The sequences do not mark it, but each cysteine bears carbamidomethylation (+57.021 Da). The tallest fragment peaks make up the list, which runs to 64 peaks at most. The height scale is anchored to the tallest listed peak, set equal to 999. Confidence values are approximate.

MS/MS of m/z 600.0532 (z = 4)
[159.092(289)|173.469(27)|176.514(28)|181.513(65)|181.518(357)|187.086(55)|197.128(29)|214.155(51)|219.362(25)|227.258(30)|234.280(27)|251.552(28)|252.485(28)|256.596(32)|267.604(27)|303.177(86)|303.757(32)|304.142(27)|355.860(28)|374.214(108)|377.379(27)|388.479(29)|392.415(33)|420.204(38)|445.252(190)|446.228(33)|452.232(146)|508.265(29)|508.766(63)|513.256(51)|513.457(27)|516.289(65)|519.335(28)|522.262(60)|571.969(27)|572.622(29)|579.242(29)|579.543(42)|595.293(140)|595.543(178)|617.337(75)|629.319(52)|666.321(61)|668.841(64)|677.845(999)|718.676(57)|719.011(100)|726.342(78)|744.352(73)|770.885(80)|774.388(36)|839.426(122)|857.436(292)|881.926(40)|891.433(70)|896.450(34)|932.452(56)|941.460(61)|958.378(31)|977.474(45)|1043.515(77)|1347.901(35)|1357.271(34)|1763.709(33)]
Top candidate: EIERESLWPSRQPGDTAAAAGR, probability 0.90
Calculated mass: 2396.1833 Da
Precursor error: +0.2 ppm
Bonds covered: 9 of 21
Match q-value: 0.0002
From protein: Uncharacterized protein (CHLRE_07g317850v5, A8I6L8)
Residues: 356-377
Taxon: Chlamydomonas reinhardtii
Neutral mass: 2396.184 Da
Stretches of unproven order: E1-S6, S10-D15, A20-R22
Fragment ions:
[159.092(289) <immonium W>|173.469(27) <unknown>|176.514(28) <unknown>|181.513(65) <unknown>|181.518(357) <unknown>|187.086(55) <unknown>|197.128(29) <unknown>|214.155(51) <unknown>|219.362(25) <unknown>|227.258(30) <unknown>|234.280(27) <unknown>|251.552(28) <unknown>|252.485(28) <unknown>|256.596(32) <unknown>|267.604(27) <unknown>|303.177(86) <y3>|303.757(32) <unknown>|304.142(27) <unknown>|355.860(28) <unknown>|374.214(108) <y4>|377.379(27) <unknown>|388.479(29) <unknown>|392.415(33) <unknown>|420.204(38) <unknown>|445.252(190) <y5>|446.228(33) <unknown>|452.232(146) <y14+++>|508.265(29) <unknown>|508.766(63) <unknown>|513.256(51) <b8-H2O++>|513.457(27) <unknown>|516.289(65) <y6>|519.335(28) <unknown>|522.262(60) <b8++>|571.969(27) <unknown>|572.622(29) <unknown>|579.242(29) <unknown>|579.543(42) <unknown>|595.293(140) <unknown>|595.543(178) <unknown>|617.337(75) <y7>|629.319(52) <y13++>|666.321(61) <unknown>|668.841(64) <y14-H2O++>|677.845(999) <y14++>|718.676(57) <unknown>|719.011(100) <unknown>|726.342(78) <b6-H2O>|744.352(73) <b6>|770.885(80) <y15++>|774.388(36) <unknown>|839.426(122) <b7-H2O>|857.436(292) <b7>|881.926(40) <b15-H2O++>|891.433(70) <unknown>|896.450(34) <unknown>|932.452(56) <b16-H2O++>|941.460(61) <b16++>|958.378(31) <unknown>|977.474(45) <unknown>|1043.515(77) <b8>|1347.901(35) <unknown>|1357.271(34) <unknown>|1763.709(33) <unknown>]

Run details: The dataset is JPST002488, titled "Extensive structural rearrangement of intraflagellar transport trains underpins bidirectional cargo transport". Sample species: Chlamydomonas reinhardtii. Sample conditions: strain: CC-4422 (dhc1b-3, mt+); genotype: dhc1b-3 temperature-sensitive dynein-2 heavy chain mutant; material: cilia; treatment: 34 °C for 10 hours, in situ DSSO cross-linking; medium: Tris-acetate-phosphate (TAP); extract: DSSO cross-linked peptides, size exclusion chromatography fraction; fraction: SEC C4. Enzyme: trypsin. Instrument | Orbitrap Eclipse.